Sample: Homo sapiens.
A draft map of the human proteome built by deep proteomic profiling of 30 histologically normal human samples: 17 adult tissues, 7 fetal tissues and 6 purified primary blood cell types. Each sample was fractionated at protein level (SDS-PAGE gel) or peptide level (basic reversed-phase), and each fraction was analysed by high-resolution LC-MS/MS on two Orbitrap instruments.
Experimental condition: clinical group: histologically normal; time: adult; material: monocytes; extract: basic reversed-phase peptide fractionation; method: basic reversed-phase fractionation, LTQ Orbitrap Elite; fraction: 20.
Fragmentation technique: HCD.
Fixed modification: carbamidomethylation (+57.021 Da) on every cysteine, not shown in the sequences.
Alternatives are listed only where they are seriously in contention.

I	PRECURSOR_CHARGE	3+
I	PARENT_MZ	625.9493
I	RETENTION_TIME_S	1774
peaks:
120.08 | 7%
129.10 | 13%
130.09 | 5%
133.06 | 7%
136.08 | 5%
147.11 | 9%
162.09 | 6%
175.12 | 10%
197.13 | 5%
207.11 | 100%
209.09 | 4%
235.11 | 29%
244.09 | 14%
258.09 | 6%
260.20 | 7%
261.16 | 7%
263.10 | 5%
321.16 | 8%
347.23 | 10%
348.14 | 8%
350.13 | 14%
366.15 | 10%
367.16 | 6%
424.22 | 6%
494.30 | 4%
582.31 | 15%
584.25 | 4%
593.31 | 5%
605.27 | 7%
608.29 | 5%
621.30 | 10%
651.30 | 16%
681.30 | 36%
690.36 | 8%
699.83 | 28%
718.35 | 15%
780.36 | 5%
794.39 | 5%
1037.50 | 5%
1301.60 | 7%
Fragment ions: 207.11 is a2, 681.30 is y5, 235.11 is b2, 699.83 is y12++, 651.30 is y11++, 244.09 is internal-DQ, 350.13 is b3, 129.10 is y1-H2O, 621.30 is internal-PEGSHL, 147.11 is y1, 1301.60 is y11, 120.08 is imm F, 261.16 is y2, 605.27 is internal-PPEGSH, 258.09 is internal-PC, 424.22 is y3, 263.10 is internal-FD, 136.08 is imm Y, 130.09 is y1-NH3, 794.39 is y6, 584.25 is y4
Leading candidate: SFDQPPEGSHLPCYNK - 0.99
Error: +0.2 ppm
Matched intensity: 70%
Source protein: CapZ-interacting protein (RCSD1, Q6JBY9)
Location: 143-158
Species: Homo sapiens
Measured neutral mass: 1874.826 Da